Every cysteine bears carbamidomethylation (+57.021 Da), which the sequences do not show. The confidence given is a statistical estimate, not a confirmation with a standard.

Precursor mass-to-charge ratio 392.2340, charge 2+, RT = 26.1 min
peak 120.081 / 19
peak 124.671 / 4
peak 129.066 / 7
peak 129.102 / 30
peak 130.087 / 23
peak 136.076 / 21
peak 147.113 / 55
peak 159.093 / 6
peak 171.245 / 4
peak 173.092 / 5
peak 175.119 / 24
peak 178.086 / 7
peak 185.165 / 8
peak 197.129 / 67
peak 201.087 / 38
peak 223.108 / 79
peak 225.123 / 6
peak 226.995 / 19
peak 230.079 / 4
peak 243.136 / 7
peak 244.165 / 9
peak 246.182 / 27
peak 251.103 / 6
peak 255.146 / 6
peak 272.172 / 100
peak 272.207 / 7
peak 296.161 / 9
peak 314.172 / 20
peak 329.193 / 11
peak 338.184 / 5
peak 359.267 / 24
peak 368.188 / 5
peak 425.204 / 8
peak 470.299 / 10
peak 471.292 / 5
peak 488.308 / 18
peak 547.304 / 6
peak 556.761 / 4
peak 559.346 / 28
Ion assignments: 147.113 y1 +K | 246.182 y2 +V | 359.267 y3 +L | 488.308 y4 +E | 559.346 y5 +A | 225.123 b2 +(-18.01)-EL | 296.161 b3 +A | 425.204 b4 +E | 129.102 y1-H2O | 130.087 y1-NH3 | 470.299 y4-H2O | 197.129 a2 | 314.172 int(LAE)
Possible peptides:
- (-18.01)-ELAELVK	0.75

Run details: Sample organism: Homo sapiens. Peptides were generated by digestion with trypsin. Which instrument and fragmentation? Orbitrap Exploris 480 and HCD.